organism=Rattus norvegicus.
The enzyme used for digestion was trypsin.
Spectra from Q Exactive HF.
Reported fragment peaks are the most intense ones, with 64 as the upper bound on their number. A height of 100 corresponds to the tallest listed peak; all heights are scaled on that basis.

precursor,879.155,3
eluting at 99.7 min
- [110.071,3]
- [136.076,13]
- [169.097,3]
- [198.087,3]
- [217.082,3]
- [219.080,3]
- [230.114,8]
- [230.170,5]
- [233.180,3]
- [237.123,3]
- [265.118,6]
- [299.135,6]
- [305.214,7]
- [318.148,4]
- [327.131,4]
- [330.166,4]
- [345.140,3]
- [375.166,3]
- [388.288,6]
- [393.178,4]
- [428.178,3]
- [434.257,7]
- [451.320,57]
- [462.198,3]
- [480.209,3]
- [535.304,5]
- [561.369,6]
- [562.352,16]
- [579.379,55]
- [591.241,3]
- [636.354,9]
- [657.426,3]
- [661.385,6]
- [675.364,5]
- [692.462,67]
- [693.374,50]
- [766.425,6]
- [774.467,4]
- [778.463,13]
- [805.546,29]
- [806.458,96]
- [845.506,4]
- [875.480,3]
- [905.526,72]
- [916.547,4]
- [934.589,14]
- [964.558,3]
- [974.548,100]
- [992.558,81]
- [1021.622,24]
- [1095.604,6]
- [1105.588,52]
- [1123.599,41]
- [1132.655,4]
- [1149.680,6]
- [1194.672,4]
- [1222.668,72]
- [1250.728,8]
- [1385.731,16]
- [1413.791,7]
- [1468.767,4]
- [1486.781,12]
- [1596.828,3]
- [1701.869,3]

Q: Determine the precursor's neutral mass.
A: Mass (neutral) 2634.443 Da, computed as (m/z − 1.00728) × 3.

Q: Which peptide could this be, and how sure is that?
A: (tmtpro)-ETTGIVSMVYTQSEILQK(tmtpro) [99%]

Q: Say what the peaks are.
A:
ion	m/z
b7-H2O	974.548
b5	806.458
b7	992.558
b6	905.526
b9	1222.668
y3	692.462
y1	451.320
y2	579.379
b8-H2O	1105.588
b4	693.374
b8	1123.599
y4	805.546
y6	1021.622
b10	1385.731
y2-NH3	562.352
y5	934.589
Imm-Y	136.076
a5	778.463
b11	1486.781
b3	636.354
y8	1250.728
int(TQ)	230.114
b1	434.257
y9	1413.791
intact tag	305.214
a8	1095.604
y7	1149.680
y2-H2O	561.369
int(YT)	265.118
b4-H2O	675.364
b2	535.304
b11-H2O	1468.767
y7-NH3	1132.655
int(VSM)	318.148
int(QSE-H2O)	327.131
int(YTQ)	393.178
a9	1194.672
int(SEI)	330.166
int(YTQ-H2O)	375.166
int(YTQS)	480.209
int(SM)	219.080
int(SE)	217.082
a7	964.558
b13	1701.869
int(QSE)	345.140
b12-H2O	1596.828
int(YT-CO)	237.123

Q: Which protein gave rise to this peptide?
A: Vacuolar protein sorting-associated protein 45 (Vps45, O08700), residues 30 to 47.

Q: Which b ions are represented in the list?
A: b1, b2, b3, b4, b5, b6, b7, b8, b9, b10, b11 and b13.

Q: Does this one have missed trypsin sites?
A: None were missed.

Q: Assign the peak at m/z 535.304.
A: Assignment for m/z 535.304: b2, i.e. the first 2 residues (ET), charge 1+.